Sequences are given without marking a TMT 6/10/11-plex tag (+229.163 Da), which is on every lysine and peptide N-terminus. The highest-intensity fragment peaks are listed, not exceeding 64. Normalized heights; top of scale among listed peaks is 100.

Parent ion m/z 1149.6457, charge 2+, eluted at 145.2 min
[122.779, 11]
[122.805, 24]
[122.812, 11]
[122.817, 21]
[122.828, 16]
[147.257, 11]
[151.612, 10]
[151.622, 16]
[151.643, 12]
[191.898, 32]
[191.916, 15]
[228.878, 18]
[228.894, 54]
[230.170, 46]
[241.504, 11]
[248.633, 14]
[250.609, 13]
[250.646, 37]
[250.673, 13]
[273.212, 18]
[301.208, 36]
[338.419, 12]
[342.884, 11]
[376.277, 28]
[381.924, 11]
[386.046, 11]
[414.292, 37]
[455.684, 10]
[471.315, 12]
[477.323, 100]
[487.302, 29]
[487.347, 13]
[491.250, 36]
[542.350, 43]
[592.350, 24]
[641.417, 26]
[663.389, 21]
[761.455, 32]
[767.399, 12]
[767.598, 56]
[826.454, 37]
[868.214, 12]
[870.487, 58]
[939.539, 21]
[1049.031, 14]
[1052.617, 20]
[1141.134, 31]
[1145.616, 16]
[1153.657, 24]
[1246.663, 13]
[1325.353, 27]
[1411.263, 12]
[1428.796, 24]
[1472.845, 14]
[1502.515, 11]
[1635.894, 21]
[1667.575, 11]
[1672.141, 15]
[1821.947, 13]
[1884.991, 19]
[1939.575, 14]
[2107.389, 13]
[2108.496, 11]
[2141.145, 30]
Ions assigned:
y1 +K 376.277
y2 +T 477.323
y3 +D 592.350
y4 +A 663.389
y5 +Y 826.454
y6 +L 939.539
y7 +L 1052.617
y8 +T 1153.657
y10 +FQ 1428.796
y15 1884.991
b1 +A 301.208
b2 +I 414.292
b3 +G 471.315
b4 +A 542.350
b5 +V 641.417
b7 +ND 870.487
b9 +FQ 1145.616
b10 +T 1246.663
b12 +LL 1472.845
b13 +Y 1635.894
b15 +AD 1821.947
a1 273.212
precursor-NH3(2+) 1141.134
intact tag 230.170
Peptide call: AIGAVNDFQTLLYADTK
P(correct): 99%
Next best: -
Modifications: only the fixed ones | Calculated monoisotopic mass: 2297.2673 Da | Precursor error: +4.2 ppm | Bonds covered: 14 of 16 | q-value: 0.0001 | Protein match: Glycosyl transferase (E6L36_09465, A0A508YWC1) | Protein positions: 132-148 | Organism: Lacticaseibacillus rhamnosus

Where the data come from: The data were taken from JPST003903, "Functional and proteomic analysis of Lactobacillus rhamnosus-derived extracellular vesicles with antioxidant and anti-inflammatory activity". Species sampled: Lacticaseibacillus rhamnosus. Conditions of this sample: strain: BS-Pro-8 (KCTC 15876BP); material: bacterial vesicles (extracellular vesicles and cell-derived vesicles, pooled); method: TMT 6-plex, nano-LC C18, Orbitrap Exploris 480; tmt channels: extracellular vesicles and cell-derived vesicles. The digestion used trypsin. Method used for fragmentation: HCD.